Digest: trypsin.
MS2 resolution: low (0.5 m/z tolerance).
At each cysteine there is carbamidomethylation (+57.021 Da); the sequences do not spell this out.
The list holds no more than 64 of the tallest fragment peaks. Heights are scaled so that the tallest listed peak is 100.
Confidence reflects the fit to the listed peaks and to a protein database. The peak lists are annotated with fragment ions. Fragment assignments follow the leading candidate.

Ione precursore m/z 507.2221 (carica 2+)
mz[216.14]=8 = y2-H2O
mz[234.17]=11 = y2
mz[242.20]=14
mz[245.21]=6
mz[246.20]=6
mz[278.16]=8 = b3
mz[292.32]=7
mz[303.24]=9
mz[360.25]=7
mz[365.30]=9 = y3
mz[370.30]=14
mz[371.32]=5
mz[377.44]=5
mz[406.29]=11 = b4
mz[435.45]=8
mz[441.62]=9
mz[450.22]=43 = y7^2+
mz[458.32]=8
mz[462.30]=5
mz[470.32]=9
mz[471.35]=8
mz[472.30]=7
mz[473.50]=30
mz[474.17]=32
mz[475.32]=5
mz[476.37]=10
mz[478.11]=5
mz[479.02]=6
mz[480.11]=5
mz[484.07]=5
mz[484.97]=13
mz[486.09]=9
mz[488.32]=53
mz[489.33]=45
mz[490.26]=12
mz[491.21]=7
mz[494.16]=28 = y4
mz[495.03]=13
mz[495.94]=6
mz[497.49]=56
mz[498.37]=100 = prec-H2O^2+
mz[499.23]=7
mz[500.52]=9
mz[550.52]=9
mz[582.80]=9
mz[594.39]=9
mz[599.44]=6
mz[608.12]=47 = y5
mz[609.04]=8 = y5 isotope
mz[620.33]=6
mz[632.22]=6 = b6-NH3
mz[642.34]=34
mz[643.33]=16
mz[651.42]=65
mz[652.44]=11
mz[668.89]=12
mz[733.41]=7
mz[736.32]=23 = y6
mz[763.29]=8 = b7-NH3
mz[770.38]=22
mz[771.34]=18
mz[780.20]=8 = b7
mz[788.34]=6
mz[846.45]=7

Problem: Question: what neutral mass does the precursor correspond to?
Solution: Evaluating 2 × (m/z − 1.00728) gives 1012.430 Da.

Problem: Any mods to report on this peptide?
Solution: Negative.

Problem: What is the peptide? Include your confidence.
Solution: GGYQNEMSK
Confidence: 99%

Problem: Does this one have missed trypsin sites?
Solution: There are none.

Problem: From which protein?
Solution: beta-N-acetylhexosaminidase (A0A8W8HTQ4), residues 464 to 472; number of other genes with the same peptide: 3.

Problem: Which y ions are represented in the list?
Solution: y2, y3, y4, y5, y6 and y7.

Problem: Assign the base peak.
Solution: Peak at m/z 498.37, assigned prec-H2O^2+: the whole peptide after loss of water.